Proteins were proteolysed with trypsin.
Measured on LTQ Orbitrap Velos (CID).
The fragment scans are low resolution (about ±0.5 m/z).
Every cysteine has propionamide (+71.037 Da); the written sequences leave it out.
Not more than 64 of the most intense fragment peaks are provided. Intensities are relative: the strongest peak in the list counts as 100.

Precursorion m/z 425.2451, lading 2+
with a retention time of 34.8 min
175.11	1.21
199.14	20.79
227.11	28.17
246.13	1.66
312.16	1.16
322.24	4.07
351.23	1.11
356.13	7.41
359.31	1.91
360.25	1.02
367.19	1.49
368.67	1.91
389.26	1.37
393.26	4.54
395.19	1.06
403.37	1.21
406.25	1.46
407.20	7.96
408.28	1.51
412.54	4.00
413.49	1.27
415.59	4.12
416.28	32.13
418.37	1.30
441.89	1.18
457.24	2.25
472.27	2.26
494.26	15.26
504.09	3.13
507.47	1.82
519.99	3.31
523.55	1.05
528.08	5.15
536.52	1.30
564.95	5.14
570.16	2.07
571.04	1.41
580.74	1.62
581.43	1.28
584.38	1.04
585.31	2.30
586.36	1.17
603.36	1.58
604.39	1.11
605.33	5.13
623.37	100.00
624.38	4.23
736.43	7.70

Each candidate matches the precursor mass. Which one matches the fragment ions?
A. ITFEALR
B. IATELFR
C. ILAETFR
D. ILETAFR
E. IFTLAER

D, peptide ILETAFR. Matched b and y ions stand at 4 for A, 6 for B, 8 for C, 12 for D and 3 for E.

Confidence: 0.99
Peak assignments: 623.37 (y5), 416.28 (p-H2O++), 227.11 (b2), 199.14 (a2), 494.26 (y4), 736.43 (y6), 356.13 (b3), 605.33 (y5-H2O), 393.26 (y3), 624.38 (y5 M+1), 322.24 (y2), 457.24 (b4)